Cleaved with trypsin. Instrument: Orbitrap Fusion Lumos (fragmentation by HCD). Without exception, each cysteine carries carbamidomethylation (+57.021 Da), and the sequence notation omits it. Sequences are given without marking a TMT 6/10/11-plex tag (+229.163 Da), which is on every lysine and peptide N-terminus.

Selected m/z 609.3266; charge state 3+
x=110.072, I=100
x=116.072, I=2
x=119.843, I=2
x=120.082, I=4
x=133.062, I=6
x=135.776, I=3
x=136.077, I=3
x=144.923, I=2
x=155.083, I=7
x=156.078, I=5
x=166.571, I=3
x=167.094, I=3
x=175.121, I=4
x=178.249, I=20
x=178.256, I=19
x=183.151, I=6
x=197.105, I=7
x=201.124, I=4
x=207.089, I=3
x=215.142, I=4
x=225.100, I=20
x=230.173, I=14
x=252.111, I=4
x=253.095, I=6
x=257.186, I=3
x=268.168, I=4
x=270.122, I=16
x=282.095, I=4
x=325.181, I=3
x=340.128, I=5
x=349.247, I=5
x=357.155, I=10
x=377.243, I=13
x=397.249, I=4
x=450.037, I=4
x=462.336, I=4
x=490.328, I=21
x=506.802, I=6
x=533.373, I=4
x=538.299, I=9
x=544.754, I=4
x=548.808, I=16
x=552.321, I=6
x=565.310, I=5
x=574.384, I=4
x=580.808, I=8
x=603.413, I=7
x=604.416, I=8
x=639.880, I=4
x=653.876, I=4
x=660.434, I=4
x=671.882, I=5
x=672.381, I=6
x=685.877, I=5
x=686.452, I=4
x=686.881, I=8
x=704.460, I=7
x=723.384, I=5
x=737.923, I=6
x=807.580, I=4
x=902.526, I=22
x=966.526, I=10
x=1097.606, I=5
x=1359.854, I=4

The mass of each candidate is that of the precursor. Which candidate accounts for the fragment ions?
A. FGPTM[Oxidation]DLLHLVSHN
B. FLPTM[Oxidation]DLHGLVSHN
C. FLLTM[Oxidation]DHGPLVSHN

Choice C, FLLTM[Oxidation]DHGPLVSHN.

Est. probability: 99%
Assignments: y1 at 133.062; y2 at 270.122; y3 at 357.155; y7 at 723.384; b1 at 377.243; b2 at 490.328; b3 at 603.413; b4 at 704.460; b6 at 966.526; b8++ at 580.808; b10++ at 685.877; y2-H2O at 252.111; y2-NH3 at 253.095; y3-NH3 at 340.128; b4-H2O at 686.452; b6-CH4SO at 902.526; a1 at 349.247; a2 at 462.336; GP internal at 155.083; SH-CO internal at 197.105; SH-H2O internal at 207.089; LT internal at 215.142; SH internal at 225.100; GPL internal at 268.168; PLVS internal at 397.249; H immonium at 110.072; F immonium at 120.082; cleaved tag at 230.173